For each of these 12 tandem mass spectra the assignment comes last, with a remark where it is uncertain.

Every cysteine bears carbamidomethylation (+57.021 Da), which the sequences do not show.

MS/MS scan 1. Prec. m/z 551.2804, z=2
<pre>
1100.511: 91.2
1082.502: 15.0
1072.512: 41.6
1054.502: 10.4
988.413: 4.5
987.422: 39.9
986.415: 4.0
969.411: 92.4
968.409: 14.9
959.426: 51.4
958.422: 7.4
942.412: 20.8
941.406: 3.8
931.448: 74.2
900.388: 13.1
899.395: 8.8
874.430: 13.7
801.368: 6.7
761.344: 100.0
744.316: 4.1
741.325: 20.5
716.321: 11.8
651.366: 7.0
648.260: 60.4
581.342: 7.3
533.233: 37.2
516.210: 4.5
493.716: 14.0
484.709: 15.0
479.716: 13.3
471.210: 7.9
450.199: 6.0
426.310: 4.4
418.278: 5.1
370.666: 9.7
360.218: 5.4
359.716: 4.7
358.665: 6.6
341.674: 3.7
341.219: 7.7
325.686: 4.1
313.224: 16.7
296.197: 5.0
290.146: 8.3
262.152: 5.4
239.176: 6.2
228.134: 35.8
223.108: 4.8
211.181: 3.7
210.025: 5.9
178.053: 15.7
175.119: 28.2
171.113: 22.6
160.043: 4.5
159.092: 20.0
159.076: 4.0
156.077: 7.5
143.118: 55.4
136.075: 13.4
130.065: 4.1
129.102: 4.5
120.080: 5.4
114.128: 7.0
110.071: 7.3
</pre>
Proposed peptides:
- NLIDLDDQR, probability 0.80
- NLILDDDQR, probability 0.05
Two adjacent residues could be the other way round.
Peaks accounted for, taking the likeliest candidate: y1 at 175.12 | b2 at 228.13 | a3 at 313.22 | b3 at 341.22 | y4-NH3 at 516.21 | y4 at 533.23 | y6-NH3 at 744.32 | y6 at 761.34 | y7 at 874.43

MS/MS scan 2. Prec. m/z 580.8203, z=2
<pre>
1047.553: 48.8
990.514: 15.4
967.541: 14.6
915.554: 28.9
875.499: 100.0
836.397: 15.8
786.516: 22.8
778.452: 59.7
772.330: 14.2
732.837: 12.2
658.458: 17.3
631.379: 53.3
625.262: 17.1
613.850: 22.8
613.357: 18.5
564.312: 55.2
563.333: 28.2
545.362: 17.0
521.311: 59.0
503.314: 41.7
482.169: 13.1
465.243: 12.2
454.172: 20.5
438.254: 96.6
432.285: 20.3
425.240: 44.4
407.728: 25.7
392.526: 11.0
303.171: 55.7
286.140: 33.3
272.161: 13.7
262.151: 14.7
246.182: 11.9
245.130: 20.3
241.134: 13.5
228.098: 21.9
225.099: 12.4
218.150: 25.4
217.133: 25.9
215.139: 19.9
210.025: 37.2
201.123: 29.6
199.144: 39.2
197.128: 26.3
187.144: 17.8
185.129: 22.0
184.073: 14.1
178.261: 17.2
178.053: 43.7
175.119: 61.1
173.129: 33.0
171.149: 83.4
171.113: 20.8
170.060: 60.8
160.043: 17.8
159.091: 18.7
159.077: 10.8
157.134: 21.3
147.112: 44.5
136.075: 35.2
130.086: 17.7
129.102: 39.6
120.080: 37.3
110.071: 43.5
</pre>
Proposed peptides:
- LGDPFQATLAK, probability 0.99
Peaks accounted for: imm F at 120.08 | y1-H2O at 129.10 | y1-NH3 at 130.09 | y1 at 147.11 | b2 at 171.11 | y2-NH3 at 201.12 | y2 at 218.15 | b3 at 286.14 | y4 at 432.29 | y8^2 at 438.25 | y5 at 503.31 | y6-H2O at 613.36 | y6 at 631.38 | y7 at 778.45 | y8 at 875.50 | y9 at 990.51 | y10 at 1047.55

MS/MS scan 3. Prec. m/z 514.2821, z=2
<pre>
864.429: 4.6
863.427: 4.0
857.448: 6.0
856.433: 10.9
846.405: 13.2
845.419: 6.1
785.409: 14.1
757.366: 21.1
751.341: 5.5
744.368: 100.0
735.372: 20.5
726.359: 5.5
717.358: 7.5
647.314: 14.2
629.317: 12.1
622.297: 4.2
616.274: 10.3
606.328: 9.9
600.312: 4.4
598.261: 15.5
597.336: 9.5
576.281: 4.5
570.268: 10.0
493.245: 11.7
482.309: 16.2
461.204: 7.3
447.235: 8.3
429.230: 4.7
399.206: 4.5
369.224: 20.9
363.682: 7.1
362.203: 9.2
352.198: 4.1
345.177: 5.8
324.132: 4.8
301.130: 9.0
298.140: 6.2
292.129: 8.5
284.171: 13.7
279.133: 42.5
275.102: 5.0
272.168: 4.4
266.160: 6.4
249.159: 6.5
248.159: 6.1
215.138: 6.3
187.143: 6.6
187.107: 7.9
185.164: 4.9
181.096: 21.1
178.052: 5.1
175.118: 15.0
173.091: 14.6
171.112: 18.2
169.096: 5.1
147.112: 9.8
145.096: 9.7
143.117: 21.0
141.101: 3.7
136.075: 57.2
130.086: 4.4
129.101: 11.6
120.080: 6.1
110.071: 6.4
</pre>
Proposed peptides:
- GLLPAEYHK, probability 0.99
Peaks accounted for: imm H at 110.07 | y1-H2O at 129.10 | y1-NH3 at 130.09 | imm Y at 136.08 | a2 at 143.12 | y1 at 147.11 | b2 at 171.11 | y2-H2O at 266.16 | y2 at 284.17 | int. PAE at 298.14 | y6-H2O^2 at 363.68 | y7^2 at 429.23 | y3 at 447.24 | int. PAEY at 461.20 | y4 at 576.28 | int. PAEYH at 598.26 | y5 at 647.31 | y6-H2O at 726.36 | y6 at 744.37 | y7 at 857.45 | b8-H2O at 863.43

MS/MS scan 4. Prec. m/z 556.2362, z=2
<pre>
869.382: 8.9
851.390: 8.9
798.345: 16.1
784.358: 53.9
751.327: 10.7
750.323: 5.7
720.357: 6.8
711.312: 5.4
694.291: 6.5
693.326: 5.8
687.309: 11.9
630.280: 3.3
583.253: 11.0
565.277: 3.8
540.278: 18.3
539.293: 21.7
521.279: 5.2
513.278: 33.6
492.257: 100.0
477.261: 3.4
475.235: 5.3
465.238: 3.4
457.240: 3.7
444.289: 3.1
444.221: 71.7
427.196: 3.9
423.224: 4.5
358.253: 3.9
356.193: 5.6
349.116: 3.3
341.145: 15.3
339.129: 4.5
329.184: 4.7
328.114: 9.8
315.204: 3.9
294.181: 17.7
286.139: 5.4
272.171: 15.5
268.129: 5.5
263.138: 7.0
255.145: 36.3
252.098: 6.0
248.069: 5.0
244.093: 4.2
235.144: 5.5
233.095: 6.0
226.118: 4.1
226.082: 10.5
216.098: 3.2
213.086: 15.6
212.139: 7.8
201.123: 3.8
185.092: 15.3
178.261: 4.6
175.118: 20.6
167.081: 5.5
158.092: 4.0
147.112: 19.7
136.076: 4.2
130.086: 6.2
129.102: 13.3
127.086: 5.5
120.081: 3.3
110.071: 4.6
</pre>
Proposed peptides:
- DPDPGADPGDR, probability 0.99
Peaks accounted for: y1-NH3 at 158.09 | y1 at 175.12 | a2 at 185.09 | b2 at 213.09 | int. PGA at 226.12 | int. GAD at 244.09 | b3 at 328.11 | int. DPGA at 341.15 | y4-NH3 at 427.20 | y4 at 444.22 | y6 at 630.28 | y7 at 687.31 | y8 at 784.36

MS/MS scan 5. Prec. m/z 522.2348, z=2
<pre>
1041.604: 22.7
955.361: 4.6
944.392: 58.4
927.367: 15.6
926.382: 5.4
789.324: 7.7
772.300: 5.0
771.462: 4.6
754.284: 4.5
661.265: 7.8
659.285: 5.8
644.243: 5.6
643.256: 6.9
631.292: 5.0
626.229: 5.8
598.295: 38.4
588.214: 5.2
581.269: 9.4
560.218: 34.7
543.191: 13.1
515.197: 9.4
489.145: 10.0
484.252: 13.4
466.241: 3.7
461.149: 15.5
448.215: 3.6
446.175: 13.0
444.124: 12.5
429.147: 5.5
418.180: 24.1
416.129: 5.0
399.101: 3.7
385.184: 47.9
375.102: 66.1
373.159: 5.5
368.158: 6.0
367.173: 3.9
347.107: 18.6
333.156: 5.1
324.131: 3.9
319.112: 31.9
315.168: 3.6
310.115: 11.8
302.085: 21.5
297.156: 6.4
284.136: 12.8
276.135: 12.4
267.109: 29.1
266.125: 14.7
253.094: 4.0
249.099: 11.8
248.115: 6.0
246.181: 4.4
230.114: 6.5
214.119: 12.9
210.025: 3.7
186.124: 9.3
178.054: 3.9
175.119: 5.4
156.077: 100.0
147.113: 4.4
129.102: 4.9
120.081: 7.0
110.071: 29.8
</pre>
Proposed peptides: not identified

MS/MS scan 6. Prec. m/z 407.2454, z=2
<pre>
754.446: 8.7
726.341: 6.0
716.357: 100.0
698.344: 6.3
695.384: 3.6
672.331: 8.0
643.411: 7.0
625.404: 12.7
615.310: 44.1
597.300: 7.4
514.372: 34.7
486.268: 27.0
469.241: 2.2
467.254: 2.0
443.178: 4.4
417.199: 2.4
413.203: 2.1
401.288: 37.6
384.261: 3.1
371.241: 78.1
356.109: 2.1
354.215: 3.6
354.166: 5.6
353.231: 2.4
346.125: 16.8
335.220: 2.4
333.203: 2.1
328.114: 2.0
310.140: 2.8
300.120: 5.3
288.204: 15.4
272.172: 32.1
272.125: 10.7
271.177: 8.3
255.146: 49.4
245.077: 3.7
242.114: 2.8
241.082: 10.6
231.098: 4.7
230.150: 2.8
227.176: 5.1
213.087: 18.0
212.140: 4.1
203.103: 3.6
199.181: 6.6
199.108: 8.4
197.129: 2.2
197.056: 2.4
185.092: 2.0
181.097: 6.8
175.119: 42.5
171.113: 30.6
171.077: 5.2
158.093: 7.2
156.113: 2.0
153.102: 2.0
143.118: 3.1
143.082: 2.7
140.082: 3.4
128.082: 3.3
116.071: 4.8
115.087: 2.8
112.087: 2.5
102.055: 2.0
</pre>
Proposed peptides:
- PVSELIR, probability 0.45
Peaks accounted for: imm E at 102.06 | imm R-NH3 at 112.09 | y1-NH3 at 158.09 | y1 at 175.12 | b2 at 197.13 | y2-NH3 at 271.18 | y2 at 288.20 | y3-NH3 at 384.26 | y3 at 401.29 | b4 at 413.20

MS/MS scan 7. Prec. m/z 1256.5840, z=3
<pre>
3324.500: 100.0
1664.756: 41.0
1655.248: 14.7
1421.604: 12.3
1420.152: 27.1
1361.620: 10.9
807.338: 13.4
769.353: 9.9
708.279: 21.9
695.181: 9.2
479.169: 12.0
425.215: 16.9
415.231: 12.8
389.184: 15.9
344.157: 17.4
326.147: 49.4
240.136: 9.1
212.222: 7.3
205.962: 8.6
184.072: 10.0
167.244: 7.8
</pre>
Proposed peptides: unknown

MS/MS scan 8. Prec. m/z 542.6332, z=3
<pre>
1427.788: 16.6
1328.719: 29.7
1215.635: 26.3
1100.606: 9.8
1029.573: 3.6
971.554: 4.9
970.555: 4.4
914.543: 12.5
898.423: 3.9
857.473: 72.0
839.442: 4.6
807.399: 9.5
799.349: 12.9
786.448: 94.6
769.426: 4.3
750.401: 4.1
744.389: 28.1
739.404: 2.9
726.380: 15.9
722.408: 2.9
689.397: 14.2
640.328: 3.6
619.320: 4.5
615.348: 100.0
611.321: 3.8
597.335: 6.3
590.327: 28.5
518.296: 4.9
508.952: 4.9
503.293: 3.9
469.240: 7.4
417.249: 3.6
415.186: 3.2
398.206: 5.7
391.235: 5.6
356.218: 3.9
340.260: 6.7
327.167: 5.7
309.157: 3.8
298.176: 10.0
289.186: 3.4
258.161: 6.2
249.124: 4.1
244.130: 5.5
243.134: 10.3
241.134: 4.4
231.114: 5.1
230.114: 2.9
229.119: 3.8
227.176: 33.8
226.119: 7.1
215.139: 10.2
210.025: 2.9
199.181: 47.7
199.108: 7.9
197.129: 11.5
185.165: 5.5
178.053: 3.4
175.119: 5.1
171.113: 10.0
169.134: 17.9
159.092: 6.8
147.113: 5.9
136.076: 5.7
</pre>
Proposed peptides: no confident match

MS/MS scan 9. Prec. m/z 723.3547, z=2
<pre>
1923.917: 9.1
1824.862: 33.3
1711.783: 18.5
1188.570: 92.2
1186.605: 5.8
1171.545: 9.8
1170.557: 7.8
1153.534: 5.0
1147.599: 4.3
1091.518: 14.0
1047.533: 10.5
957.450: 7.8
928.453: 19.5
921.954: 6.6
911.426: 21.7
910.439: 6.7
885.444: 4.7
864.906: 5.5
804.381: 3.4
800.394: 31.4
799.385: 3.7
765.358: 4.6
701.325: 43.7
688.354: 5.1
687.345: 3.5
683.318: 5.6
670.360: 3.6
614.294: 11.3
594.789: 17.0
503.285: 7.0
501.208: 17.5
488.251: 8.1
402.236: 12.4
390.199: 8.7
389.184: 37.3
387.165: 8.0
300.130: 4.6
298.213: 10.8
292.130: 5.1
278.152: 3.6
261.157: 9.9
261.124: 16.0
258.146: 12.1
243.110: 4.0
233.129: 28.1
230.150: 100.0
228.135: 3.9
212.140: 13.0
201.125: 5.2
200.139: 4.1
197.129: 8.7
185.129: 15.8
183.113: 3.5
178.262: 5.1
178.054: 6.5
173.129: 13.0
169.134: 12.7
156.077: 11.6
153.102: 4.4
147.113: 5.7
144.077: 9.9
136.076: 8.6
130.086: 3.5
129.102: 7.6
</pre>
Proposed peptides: unidentified

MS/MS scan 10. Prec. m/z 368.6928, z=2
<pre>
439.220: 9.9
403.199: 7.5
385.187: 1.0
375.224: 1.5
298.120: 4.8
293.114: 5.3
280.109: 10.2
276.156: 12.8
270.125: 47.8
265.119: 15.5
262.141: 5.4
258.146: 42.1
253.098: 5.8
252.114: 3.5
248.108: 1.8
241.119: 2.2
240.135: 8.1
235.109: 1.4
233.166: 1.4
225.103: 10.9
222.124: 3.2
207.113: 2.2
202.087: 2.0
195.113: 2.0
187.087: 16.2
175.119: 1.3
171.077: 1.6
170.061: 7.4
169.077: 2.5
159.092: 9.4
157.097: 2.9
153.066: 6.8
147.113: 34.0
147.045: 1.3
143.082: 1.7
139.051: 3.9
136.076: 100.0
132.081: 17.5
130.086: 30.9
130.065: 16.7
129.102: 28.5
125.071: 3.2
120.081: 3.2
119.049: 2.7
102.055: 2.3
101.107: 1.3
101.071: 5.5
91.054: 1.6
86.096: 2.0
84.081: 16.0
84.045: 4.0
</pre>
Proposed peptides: no reliable match

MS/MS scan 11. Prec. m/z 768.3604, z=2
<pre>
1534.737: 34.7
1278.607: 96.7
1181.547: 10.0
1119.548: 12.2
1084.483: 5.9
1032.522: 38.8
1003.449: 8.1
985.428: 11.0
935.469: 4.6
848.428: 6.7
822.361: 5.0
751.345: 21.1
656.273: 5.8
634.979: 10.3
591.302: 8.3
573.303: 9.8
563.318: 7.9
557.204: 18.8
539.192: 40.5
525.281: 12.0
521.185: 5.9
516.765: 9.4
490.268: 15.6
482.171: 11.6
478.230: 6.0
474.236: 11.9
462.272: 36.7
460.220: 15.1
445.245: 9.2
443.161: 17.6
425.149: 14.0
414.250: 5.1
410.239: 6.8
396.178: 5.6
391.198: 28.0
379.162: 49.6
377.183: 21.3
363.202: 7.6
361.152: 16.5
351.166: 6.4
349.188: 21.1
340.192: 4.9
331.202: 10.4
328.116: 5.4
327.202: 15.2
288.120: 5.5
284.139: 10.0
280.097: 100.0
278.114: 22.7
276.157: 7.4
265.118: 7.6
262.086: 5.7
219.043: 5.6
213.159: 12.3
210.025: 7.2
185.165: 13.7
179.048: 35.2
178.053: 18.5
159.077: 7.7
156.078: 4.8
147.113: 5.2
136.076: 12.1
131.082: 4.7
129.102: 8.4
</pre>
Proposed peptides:
- SAEESPSGTLEATEK, probability 0.85
Peaks accounted for: y1-H2O at 129.10 | a2 at 131.08 | y1 at 147.11 | b2 at 159.08 | y2 at 276.16 | b3 at 288.12 | y10^2 at 516.77 | y9 at 935.47 | y10 at 1032.52 | y11 at 1119.55

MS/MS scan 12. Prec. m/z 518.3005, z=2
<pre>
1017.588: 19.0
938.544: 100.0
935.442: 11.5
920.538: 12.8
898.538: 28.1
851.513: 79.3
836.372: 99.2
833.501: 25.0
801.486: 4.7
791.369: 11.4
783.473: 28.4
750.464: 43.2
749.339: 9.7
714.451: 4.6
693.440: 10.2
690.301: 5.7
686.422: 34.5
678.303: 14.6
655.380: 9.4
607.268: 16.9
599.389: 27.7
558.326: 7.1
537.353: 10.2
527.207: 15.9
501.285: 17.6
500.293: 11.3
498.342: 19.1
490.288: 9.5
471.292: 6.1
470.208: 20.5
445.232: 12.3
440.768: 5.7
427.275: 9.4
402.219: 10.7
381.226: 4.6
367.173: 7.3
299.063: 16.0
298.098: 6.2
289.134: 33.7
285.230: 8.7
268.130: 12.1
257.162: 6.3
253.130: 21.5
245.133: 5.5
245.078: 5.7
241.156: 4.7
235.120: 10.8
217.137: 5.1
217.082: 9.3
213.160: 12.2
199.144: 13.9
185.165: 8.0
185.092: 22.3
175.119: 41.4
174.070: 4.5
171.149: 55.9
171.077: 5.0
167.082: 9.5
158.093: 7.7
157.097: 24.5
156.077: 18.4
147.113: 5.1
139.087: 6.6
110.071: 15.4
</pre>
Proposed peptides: unidentified

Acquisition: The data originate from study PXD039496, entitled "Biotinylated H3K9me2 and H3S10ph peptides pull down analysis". The sample under study is from Mus musculus. Enzyme used for proteolysis: trypsin. The data come from Orbitrap Fusion Lumos. Fragment m/z values are singly charged equivalents where a charge could be assigned, and as recorded otherwise.